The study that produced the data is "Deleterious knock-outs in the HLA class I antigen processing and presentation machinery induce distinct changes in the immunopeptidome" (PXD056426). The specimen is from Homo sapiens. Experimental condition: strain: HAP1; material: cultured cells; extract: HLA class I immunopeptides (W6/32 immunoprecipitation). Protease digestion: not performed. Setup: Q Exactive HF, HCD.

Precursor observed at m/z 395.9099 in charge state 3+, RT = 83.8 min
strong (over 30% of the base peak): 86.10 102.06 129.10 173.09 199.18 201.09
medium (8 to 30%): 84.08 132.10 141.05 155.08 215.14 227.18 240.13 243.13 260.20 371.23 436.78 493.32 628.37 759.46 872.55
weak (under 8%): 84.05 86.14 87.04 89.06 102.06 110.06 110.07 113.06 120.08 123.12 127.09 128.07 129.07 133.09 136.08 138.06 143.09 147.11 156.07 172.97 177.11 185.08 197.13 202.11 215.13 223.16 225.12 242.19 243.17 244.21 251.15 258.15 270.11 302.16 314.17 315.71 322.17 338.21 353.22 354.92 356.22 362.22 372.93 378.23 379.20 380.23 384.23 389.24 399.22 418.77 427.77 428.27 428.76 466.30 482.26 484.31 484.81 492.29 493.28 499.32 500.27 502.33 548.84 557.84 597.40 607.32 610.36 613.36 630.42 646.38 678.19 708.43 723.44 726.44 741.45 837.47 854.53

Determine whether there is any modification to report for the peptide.
Nope.

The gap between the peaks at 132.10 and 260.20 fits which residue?
Difference 128.10, in line with lysine (K) (residue mass 128.09).

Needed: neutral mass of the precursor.
1184.708 Da, the result of (m/z minus 1.00728) times 3.

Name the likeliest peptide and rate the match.
* AELLEKLEKL: 0.99

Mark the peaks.
132.10 -> y1; 260.20 -> y2; 389.24 -> y3; 502.33 -> y4; 630.42 -> y5; 315.71 -> y5^2+; 759.46 -> y6; 380.23 -> y6^2+; 872.55 -> y7; 436.78 -> y7^2+; 493.32 -> y8^2+; 557.84 -> y9^2+; 201.09 -> b2; 314.17 -> b3; 242.19 -> y2-18; 243.17 -> y2-17; 371.23 -> y3-18; 484.31 -> y4-18; 741.45 -> y6-18; 854.53 -> y7-18; 427.77 -> y7-18^2+; 428.27 -> y7-17^2+; 484.81 -> y8-17^2+; 548.84 -> y9-18^2+; 173.09 -> a2; 199.18 -> int. LL-28; 215.14 -> int. EL-28; 225.12 -> int. EL-18; 227.18 -> int. LL; 240.13 -> int. EK-18; 243.13 -> int. EL; 258.15 -> int. EK; 338.21 -> int. ELL-18; 356.22 -> int. ELL; 499.32 -> int. KLEK; 500.27 -> int. EKLE; 84.05 -> imm. E-18; 84.08 -> imm. K-17; 86.10 -> imm. L/I; 102.06 -> imm. E